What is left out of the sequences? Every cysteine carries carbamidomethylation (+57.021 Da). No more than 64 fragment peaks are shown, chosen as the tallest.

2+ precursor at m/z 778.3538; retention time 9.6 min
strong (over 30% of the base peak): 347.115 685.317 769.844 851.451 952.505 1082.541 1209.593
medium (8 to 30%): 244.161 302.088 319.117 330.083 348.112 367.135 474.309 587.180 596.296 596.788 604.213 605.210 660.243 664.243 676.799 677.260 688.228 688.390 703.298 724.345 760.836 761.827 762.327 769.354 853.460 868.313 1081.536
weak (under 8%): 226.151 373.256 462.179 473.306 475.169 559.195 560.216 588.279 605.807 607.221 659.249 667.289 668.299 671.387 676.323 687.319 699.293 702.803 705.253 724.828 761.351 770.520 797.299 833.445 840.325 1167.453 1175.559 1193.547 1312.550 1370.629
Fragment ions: parent-NH3++ (769.84), y10+ (1209.59), y7+ (851.45), y11++ (685.32), b2+ (347.12), y8+ (952.51), y9+ (1081.54), y2+ (244.16), y6+ (688.39), y11-NH3++ (676.80), b4+ (604.21), b4-NH3+ (587.18), parent-H2O++ (769.35), y10-NH3++ (596.79), b5-NH3+ (688.23), b6+ (868.31), y10-H2O++ (596.30), a2+ (319.12), a5+ (677.26), b10+ (1312.55), y7-H2O+ (833.45), b3+ (475.17), y2-H2O+ (226.15), y4+ (473.31), a6+ (840.33), y11-H2O++ (676.32), b5+ (705.25), b9-NH3+ (1167.45)
Top candidate: WCQETYSQTKPK
Est. probability: 99%
Modifications: only the fixed ones | Calculated mass: 1554.7137 Da | Precursor mass error: -13.3 ppm | Explained intensity: 64% | Bond coverage: 8 of 11 | Residues the ladder does not order: S7-Q8, T9-K10, P11-K12

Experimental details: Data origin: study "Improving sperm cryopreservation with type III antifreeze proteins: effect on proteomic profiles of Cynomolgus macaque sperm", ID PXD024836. Washed sperm were sonicated in lysis buffer, and protein was quantified by BCA and digested with trypsin. Peptides were separated on a 25 cm C18 column with a nanoElute UHPLC and analysed label-free on a timsTOF Pro in PASEF mode. Digestion of the proteins employed trypsin. Instrument of acquisition: timsTOF Pro.